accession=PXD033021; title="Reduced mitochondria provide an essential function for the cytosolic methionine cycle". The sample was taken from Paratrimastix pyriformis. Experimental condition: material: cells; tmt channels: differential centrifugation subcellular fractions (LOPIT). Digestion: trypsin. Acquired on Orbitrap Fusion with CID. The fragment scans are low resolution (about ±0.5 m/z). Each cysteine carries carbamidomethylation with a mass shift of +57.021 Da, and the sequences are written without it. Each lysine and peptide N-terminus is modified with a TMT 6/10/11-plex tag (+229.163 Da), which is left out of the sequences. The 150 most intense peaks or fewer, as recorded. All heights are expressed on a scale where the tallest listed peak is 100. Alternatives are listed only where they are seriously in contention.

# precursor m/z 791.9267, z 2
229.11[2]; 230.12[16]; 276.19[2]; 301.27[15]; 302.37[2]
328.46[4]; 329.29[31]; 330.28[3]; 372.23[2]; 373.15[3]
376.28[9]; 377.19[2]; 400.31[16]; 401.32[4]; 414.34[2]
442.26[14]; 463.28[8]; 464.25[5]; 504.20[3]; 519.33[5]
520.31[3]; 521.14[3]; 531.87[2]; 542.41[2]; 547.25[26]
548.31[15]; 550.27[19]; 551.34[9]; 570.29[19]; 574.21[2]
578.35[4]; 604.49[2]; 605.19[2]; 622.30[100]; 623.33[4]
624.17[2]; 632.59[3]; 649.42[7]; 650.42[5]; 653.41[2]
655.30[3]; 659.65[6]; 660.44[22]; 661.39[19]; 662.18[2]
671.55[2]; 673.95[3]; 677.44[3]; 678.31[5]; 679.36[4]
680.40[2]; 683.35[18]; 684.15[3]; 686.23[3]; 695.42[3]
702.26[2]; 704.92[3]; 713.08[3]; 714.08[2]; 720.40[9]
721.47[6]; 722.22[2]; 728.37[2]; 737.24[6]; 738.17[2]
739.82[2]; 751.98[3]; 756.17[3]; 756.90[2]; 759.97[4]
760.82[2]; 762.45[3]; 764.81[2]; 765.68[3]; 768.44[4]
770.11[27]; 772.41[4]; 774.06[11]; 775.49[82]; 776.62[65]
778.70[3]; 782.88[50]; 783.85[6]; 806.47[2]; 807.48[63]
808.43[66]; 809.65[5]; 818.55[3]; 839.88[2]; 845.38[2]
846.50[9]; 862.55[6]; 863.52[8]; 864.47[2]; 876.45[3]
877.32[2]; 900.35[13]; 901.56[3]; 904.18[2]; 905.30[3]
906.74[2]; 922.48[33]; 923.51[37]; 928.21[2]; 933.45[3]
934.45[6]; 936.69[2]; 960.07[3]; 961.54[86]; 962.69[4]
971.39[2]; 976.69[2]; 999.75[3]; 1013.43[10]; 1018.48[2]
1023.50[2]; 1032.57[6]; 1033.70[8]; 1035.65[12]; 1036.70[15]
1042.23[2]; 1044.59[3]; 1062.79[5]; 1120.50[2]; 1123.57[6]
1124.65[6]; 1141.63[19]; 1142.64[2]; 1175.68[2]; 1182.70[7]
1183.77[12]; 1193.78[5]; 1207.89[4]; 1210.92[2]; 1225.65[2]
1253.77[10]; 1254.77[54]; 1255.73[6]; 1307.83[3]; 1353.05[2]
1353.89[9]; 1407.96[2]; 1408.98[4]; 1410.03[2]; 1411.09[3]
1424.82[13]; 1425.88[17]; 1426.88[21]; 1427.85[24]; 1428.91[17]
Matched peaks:
276.19: y2 +TR
622.30: y5 +TMN
737.24: y6 +D
900.35: y7 +Y
1013.43: y8 +L
1141.63: y9 +Q
1254.77: y10 +I
329.29: b1 +V
442.26: b2 +I
570.29: b3 +Q
683.35: b4 +L
846.50: b5 +Y
961.54: b6 +D
1193.78: b8 +TM
1307.83: b9 +N
372.23: y3-H2O
373.15: y3-NH3
504.20: y4-NH3
1123.57: y9-H2O
1044.59: b7-H2O
301.27: a1
414.34: a2
542.41: a3
782.88: precursor-H2O++
623.33: y5 13C
684.15: b4 13C
738.17: y6 13C
962.69: b6 13C
1142.64: y9 13C
1255.73: y10 13C
Ranked matches:
* VIQLYDTMNTR - 99%
Chemical formula: C66[13C]4H116N17[15N]O21S
Calculated monoisotopic mass: 1581.8388 Da
Precursor mass error: +0.0 ppm
Share of listed intensity explained: 33%
Backbone bonds with an ion: 8 of 10
Protein: Dynein-1-alpha heavy chain (PAPYR_6141, A0ABQ8UIC2)
Position in protein: 2242-2252
Order not shown by the fragments: T7-M8, T10-R11